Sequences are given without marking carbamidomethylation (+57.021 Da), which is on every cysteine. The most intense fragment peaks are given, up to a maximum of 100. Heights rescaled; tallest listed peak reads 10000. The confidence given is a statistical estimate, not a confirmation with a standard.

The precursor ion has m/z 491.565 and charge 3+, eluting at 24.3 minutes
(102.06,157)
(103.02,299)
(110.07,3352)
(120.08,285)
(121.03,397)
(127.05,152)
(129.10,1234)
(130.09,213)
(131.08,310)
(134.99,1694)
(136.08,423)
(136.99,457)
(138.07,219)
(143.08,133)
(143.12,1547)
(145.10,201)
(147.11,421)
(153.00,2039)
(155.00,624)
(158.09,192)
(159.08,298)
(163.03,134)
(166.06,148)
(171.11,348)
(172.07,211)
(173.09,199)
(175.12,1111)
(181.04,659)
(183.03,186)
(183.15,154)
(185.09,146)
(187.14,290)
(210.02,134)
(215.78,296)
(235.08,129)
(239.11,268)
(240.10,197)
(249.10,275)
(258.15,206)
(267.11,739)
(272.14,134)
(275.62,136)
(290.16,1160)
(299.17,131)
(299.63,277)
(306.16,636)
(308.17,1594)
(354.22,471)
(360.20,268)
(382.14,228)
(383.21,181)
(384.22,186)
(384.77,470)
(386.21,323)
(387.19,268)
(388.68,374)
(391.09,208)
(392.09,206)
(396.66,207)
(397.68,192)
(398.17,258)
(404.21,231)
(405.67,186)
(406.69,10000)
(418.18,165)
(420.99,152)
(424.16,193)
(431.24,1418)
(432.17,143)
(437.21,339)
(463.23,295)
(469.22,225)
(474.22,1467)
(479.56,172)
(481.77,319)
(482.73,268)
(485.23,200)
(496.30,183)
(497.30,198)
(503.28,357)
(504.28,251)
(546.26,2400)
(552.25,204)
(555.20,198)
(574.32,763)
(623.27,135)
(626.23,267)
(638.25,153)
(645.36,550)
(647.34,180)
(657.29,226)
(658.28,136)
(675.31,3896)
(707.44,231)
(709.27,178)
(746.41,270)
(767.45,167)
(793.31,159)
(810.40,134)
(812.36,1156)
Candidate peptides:
1. GDHNMATTAAVQEK 90%
Mods: none; Molecular formula: C59H97N19O23S; Share of listed intensity explained: 17%; Bonds covered: 9 of 13; Termini: one end was not made by the enzyme; Order not shown by the fragments: G1-N4, Q12-E13
Annotation:
mz,ion
147.11,y1
404.21,y3
503.28,y4
574.32,y5
645.36,y6
746.41,y7
424.16,b4
555.20,b5
626.23,b6
129.10,y1-H2O
130.09,y1-NH3
258.15,y2-H2O
386.21,y3-H2O
387.19,y3-NH3
709.27,b7-H2O
405.67,b8-H2O 2+
102.06,E immonium
110.07,H immonium

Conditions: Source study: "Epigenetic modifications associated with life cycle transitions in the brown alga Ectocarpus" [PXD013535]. Sample: Ectocarpus siliculosus. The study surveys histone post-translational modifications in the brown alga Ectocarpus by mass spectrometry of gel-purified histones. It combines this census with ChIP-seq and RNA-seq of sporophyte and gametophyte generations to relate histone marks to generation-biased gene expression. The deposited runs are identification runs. Conditions of this sample: strain: Ec32; material: histones from isolated nuclei; extract: acid-extracted histones, SDS-PAGE gel band, protease digest. Digestion protease: trypsin. Acquired on Q Exactive HF-X with HCD.